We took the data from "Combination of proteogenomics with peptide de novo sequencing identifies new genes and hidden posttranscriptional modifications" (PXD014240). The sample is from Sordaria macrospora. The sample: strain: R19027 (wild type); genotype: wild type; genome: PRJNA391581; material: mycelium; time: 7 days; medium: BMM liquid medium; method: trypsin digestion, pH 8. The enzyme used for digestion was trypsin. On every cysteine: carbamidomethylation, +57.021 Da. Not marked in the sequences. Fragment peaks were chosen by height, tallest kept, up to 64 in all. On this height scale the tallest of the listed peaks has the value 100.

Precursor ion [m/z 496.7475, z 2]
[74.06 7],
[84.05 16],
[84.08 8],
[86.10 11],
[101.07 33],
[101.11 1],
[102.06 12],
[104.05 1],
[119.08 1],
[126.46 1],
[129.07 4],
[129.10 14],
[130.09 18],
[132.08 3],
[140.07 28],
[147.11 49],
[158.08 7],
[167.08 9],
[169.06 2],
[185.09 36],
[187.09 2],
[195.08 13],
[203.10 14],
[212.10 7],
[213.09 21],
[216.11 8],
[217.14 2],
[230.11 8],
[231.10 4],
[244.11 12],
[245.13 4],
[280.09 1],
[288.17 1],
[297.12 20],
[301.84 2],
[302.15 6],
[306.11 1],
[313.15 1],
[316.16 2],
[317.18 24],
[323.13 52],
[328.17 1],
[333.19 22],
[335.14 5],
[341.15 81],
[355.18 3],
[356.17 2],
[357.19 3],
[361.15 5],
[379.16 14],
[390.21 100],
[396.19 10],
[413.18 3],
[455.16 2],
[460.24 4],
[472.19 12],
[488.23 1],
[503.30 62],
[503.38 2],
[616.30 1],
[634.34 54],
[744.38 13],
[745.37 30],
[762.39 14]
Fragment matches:
147.11 y1 +K
333.19 y2 +W
390.21 y3 +G
503.30 y4 +L
634.34 y5 +M
762.39 y6 +Q
231.10 b2 +ET
129.10 y1-H2O
130.09 y1-NH3
316.16 y2-NH3
745.37 y6-NH3
213.09 b2-H2O
341.15 b3-H2O
472.19 b4-H2O
102.06 a1
203.10 a2
488.23 p-NH3²⁺
212.10 int. TQ-H2O
216.11 int. GW-CO
217.14 int. ML-CO
230.11 int. TQ
244.11 int. GW
245.13 int. ML
302.15 int. MLG
357.19 int. LGW
361.15 int. TQM
74.06 immonium T
84.05 immonium E-H2O
84.08 immonium K-NH3
86.10 immonium L/I
101.07 immonium Q
101.11 immonium K
104.05 immonium M
Rank 1: ETQMLGWK (prob. 0.99)
Modifications: none; Molecular formula: C44H69N11O13S; Monoisotopic mass: 991.4797 Da; Precursor error: +0.7 ppm; Explained intensity: 70%; Protein: Uncharacterized protein (SMACR_00711, A0A8S8ZSX0); Measured neutral mass: 991.480 Da; Residues the ladder does not order: E1-T2